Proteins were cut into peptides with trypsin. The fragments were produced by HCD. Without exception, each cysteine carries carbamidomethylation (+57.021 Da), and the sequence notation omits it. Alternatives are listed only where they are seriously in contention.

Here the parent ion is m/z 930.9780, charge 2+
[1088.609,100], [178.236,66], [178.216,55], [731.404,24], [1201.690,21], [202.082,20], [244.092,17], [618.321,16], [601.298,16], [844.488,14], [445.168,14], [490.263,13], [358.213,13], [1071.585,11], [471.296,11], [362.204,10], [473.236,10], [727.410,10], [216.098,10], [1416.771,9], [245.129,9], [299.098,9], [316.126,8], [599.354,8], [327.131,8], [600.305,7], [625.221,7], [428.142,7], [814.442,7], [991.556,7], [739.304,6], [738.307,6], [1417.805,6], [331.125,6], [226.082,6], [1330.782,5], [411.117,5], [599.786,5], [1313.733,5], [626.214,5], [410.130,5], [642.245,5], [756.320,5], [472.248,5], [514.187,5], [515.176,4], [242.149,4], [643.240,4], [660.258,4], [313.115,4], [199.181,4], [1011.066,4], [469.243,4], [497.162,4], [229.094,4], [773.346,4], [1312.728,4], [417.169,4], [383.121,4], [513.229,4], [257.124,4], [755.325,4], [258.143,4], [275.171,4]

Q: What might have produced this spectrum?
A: SNNESQLPFLLQQSQK (confidence 99%)

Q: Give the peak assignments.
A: 275.171 is y(2) | 362.204 is y(3) | 490.263 is y(4) | 618.321 is y(5) | 731.404 is y(6) | 844.488 is y(7) | 991.556 is y(8) | 1088.609 is y(9) | 1201.690 is y(10) | 1416.771 is y(12) | 202.082 is b(2) | 316.126 is b(3) | 445.168 is b(4) | 660.258 is b(6) | 773.346 is b(7) | 258.143 is y(2)-NH3 | 472.248 is y(4)-H2O | 473.236 is y(4)-NH3 | 600.305 is y(5)-H2O | 601.298 is y(5)-NH3 | 1071.585 is y(9)-NH3 | 1312.728 is y(11)-NH3 | 299.098 is b(3)-NH3 | 428.142 is b(4)-NH3 | 514.187 is b(5)-H2O | 515.176 is b(5)-NH3 | 642.245 is b(6)-H2O | 755.325 is b(7)-H2O | 756.320 is b(7)-NH3 | 417.169 is a(4) | 216.098 is internal-SQ | 226.082 is internal-NE-H2O | 229.094 is internal-NN | 242.149 is internal-QL | 244.092 is internal-NE | 245.129 is internal-PF | 257.124 is internal-QQ | 313.115 is internal-NES-H2O | 331.125 is internal-NES | 358.213 is internal-LPF | 471.296 is internal-LPFL | 599.354 is internal-PFLLQ | 727.410 is internal-PFLLQQ | 1313.733 is y(11)-NH3 isotope

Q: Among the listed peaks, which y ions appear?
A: y2, y3, y4, y5, y6, y7, y8, y9, y10 and y12.

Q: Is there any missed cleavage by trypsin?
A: No.